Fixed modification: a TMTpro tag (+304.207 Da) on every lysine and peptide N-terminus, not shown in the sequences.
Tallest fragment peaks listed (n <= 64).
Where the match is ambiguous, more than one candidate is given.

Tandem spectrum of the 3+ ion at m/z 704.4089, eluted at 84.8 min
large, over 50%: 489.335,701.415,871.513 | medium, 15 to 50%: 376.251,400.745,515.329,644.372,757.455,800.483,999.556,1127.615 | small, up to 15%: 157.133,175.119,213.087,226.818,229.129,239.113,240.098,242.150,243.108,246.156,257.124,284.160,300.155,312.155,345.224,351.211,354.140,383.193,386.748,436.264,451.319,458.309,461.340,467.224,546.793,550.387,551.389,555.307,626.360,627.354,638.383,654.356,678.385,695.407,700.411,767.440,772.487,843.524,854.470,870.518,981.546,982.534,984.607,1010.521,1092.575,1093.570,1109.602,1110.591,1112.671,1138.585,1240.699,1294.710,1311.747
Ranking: {"AIPDVALQQNIEGLVAR": 0.99}
PTMs: only the fixed ones | Molecular formula: C87[13C]7H160N24[15N]2O28 | Calculated mass: 2110.2071 Da | Bonds covered: 14 of 16 | Protein match: FHA domain-containing protein (Bd0472, Q6MQJ4) | Position in protein: 494-510 | Protein's organism: Bdellovibrio bacteriovorus | Observed mass: 2110.205 Da
Matched peaks: 175.12 (y1+); 246.16 (y2+); 345.22 (y3+); 458.31 (y4+); 515.33 (y5+); 644.37 (y6+); 757.46 (y7+); 999.56 (y9+); 1127.62 (y10+); 1311.75 (y12+); 376.25 (b1+); 489.34 (b2+); 701.42 (b4+); 800.48 (b5+); 871.51 (b6+); 984.61 (b7+); 1112.67 (b8+); 229.13 (y2-NH3+); 626.36 (y6-H2O+); 854.47 (y8-NH3+); 981.55 (y9-H2O+); 982.53 (y9-NH3+); 1109.60 (y10-H2O+); 1110.59 (y10-NH3+); 555.31 (y10-H2O++); 1294.71 (y12-NH3+); 461.34 (a2+); 772.49 (a5+); 843.52 (a6+); 213.09 (int. PD); 242.15 (int. LQ); 243.11 (int. QN); 257.12 (int. QQ); 300.16 (int. IEG); 312.16 (int. PDV); 383.19 (int. PDVA)

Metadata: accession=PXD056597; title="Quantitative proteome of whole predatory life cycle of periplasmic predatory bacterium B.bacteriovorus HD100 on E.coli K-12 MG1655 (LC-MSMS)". Organism(s): Bdellovibrio bacteriovorus HD100. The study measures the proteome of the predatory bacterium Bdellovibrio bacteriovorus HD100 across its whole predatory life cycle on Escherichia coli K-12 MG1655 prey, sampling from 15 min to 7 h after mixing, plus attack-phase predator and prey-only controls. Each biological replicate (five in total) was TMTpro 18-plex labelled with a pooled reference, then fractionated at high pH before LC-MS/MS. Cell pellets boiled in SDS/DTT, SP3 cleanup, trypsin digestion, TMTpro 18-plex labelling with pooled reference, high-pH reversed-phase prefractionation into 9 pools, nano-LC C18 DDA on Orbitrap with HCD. Conditions of this sample: strain: HD100 and K-12 MG1655; material: cell pellet; genotype: wild type; medium: Ca/HEPES buffer. Protease for the digest: trypsin. The experiment used Orbitrap Fusion Lumos as its mass spectrometer.